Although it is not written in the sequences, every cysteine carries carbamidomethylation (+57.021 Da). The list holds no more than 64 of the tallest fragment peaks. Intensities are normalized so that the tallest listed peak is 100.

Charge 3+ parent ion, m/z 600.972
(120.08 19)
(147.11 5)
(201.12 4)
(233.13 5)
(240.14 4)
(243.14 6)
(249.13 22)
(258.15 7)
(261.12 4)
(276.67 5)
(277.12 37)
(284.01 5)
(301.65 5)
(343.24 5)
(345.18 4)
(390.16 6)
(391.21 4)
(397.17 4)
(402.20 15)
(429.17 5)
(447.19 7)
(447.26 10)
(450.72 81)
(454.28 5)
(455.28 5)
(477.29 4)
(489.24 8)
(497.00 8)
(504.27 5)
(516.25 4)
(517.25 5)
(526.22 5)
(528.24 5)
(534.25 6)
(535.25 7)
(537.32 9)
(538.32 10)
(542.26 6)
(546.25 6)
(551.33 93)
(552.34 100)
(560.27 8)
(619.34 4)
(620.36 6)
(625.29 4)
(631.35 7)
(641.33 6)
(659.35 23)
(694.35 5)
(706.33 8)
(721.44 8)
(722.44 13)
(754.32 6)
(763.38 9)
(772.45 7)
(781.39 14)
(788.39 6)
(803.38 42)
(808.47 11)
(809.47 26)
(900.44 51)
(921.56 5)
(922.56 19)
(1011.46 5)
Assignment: IGPYEVLEPPSDEVEK [very likely, 90%]
Formula: C81H125N17O29
Theoretical neutral mass: 1799.8829 Da
Intensity explained: 36%
Bond coverage: 7 of 15
Observed mass: 1799.894 Da
Stretches of unproven order: I1-E5, L7-E8, S11-D12, E13-E15
Assigned peaks:
147.11 y1
258.15 y2-H2O
397.17 int PPSD
402.20 y7 2+
429.17 int PSDE
447.19 int GPYE
450.72 y8 2+
489.24 int PYEV
504.27 y4
526.22 int PPSDE
528.24 int PSDEV
542.26 b5-H2O
560.27 b5
625.29 int PPSDEV
631.35 a6
641.33 b6-H2O
659.35 b6
706.33 y6
803.38 y7
900.44 y8
1011.46 y9-H2O

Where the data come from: Organism(s): Homo sapiens. Digested with trypsin. Fragmentation method: HCD.